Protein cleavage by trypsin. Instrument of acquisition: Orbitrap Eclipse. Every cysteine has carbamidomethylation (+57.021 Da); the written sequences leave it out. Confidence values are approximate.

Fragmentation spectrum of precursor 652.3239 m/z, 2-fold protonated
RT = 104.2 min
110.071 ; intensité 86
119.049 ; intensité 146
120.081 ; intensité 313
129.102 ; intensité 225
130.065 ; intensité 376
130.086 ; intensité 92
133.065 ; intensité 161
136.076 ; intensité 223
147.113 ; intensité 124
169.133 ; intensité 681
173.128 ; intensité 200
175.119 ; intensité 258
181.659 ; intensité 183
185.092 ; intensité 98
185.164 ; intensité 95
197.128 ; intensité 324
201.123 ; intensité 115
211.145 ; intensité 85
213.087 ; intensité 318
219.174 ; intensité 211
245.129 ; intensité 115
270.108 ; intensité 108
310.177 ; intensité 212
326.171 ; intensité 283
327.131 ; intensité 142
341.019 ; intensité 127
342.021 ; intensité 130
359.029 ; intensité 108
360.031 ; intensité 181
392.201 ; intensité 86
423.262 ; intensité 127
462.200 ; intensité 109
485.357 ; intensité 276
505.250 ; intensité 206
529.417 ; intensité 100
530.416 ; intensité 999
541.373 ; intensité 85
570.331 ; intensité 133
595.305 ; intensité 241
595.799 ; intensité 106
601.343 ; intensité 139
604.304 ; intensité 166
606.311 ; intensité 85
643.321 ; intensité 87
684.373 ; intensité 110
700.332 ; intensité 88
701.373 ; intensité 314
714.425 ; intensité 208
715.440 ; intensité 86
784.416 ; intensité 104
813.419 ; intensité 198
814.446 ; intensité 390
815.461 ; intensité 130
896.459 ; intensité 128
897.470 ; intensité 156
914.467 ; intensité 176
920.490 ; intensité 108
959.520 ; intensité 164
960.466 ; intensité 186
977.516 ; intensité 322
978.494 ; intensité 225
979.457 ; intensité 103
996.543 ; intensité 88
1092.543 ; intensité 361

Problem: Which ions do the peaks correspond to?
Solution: 147.113 [y1], 310.177 [y2], 423.262 [y3], 570.331 [y4], 701.373 [y5], 814.446 [y6], 977.516 [y7], 1092.543 [y8], 595.305 [y9++], 327.131 [b4], 129.102 [y1-H2O], 130.086 [y1-NH3], 643.321 [precursor-H2O++], 270.108 [internal-GPD], 392.201 [internal-LMF], 120.081 [imm. F], 136.076 [imm. Y]

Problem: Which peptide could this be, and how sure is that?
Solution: GGPDYLMFLYK
ID confidence: almost certain

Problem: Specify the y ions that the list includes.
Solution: y1, y2, y3, y4, y5, y6, y7, y8 and y9.

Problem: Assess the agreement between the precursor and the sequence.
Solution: From the calculated m/z, 652.3232, an error of +1.1 ppm follows.

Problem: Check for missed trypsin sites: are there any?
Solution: Count: 0.

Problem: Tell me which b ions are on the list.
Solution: b4.